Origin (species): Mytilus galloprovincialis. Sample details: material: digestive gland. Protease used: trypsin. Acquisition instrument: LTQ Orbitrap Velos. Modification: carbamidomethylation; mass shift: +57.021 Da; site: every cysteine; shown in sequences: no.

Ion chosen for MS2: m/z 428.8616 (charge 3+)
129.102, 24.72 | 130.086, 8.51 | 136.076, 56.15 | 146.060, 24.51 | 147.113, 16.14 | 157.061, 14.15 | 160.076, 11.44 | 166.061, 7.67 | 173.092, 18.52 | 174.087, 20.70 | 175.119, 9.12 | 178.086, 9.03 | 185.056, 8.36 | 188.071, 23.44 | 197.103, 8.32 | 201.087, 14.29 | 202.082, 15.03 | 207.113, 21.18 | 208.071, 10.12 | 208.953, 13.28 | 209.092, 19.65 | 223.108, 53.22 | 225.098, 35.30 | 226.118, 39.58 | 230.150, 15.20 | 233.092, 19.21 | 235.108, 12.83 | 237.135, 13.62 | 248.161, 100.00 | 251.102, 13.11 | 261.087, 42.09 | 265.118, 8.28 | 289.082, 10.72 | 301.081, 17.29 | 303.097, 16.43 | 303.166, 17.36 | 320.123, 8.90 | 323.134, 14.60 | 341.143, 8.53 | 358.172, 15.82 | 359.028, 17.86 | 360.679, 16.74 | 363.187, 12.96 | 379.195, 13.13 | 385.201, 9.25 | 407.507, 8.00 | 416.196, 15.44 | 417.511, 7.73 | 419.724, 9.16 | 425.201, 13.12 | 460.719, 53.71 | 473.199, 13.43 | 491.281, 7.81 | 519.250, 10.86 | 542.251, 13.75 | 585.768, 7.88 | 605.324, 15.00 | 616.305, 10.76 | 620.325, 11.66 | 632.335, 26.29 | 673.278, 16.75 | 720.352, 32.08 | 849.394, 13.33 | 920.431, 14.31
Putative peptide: NSYAEN[Deamidated]NKDTK
Chance of being right: 98%
Mods: deamidation on N6
Elemental formula: C52H81N15O23
Monoisotopic mass: 1283.5630 Da
Mass error: -0.0 ppm
Share of listed intensity explained: 57%
Species: Mytilus galloprovincialis
Order taken from the database: none
Interpreted peaks:
m/z 147.113: y1
m/z 248.161: y2
m/z 363.187: y3
m/z 491.281: y4
m/z 605.324: y5
m/z 303.166: y5 2+
m/z 720.352: y6
m/z 360.679: y6 2+
m/z 849.394: y7
m/z 425.201: y7 2+
m/z 920.431: y8
m/z 460.719: y8 2+
m/z 542.251: y9 2+
m/z 585.768: y10 2+
m/z 202.082: b2
m/z 129.102: y1-H2O
m/z 130.086: y1-NH3
m/z 230.150: y2-H2O
m/z 173.092: y3-H2O 2+
m/z 416.196: y7-H2O 2+
m/z 185.056: b2-NH3
m/z 174.087: a2
m/z 201.087: internal AE
m/z 207.113: internal YA-CO
m/z 223.108: internal SY-CO
m/z 233.092: internal SY-H2O
m/z 235.108: internal YA
m/z 251.102: internal SY
m/z 358.172: internal N[Deamidated]NK
m/z 473.199: internal N[Deamidated]NKD
m/z 136.076: immonium Y